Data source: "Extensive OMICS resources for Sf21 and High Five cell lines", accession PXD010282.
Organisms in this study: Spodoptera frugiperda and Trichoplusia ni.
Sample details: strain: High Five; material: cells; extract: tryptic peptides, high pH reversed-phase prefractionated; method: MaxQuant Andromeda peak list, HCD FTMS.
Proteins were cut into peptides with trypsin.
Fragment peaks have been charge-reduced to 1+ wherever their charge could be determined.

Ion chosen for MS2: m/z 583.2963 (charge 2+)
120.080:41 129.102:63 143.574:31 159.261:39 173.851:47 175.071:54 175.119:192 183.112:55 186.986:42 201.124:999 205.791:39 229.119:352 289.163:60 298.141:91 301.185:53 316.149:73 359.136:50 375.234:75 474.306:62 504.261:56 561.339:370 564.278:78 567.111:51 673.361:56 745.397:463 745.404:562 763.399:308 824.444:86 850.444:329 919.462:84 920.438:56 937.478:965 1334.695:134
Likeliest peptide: DLSSW(ox)SVSLR (prob. 0.90)
PTMs: oxidation on W5 | Monoisotopic mass: 1164.5775 Da | Explained intensity: 74% | Cleavages seen: 7 of 9 | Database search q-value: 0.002 | Organism: Trichoplusia ni | Precursor neutral mass: 1164.578 Da | Order not fixed by the main ion series: D1-L2, S8-L9
Assignments: 175.071 -> SS internal, 175.119 -> y1, 201.124 -> a2, 229.119 -> b2, 298.141 -> b3-18, 316.149 -> b3, 375.234 -> y3, 474.306 -> y4, 561.339 -> y5, 745.397 -> y6-18, 763.399 -> y6, 850.444 -> y7, 919.462 -> y8-18, 920.438 -> y8-17, 937.478 -> y8